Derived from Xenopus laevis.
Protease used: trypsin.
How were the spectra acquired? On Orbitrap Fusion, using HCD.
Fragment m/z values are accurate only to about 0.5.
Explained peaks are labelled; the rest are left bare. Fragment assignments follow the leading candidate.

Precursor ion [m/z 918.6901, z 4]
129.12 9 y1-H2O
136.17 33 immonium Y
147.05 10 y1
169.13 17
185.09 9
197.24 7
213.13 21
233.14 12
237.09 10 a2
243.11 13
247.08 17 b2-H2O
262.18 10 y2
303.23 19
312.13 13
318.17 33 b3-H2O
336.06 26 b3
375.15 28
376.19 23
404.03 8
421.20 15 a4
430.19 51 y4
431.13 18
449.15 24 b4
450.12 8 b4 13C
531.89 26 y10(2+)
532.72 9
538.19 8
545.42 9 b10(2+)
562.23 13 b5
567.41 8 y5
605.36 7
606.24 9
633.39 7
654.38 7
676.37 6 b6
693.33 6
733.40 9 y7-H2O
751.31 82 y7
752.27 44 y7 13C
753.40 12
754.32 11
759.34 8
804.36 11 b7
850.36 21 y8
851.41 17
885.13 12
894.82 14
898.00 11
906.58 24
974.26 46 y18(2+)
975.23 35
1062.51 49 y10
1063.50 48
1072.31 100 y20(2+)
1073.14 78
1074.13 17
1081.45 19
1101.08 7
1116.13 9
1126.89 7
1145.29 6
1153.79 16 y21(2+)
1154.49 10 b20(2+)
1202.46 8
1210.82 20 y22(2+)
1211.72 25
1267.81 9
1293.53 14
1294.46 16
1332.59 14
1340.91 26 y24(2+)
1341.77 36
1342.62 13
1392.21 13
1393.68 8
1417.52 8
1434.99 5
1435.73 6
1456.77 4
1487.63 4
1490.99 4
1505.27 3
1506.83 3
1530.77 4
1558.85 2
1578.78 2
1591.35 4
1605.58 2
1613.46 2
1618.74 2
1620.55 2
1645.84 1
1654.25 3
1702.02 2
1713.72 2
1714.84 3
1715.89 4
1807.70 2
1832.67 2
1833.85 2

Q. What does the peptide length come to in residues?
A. Residues: 33.

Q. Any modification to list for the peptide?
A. The answer is no.

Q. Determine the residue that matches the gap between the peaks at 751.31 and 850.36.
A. A difference of 99.05 is observed; it matches valine (V), residue mass 99.07.

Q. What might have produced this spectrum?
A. YTALLNQSTPYNYPVPVRDDGNMPDVPSHPADK
P(correct): 0.99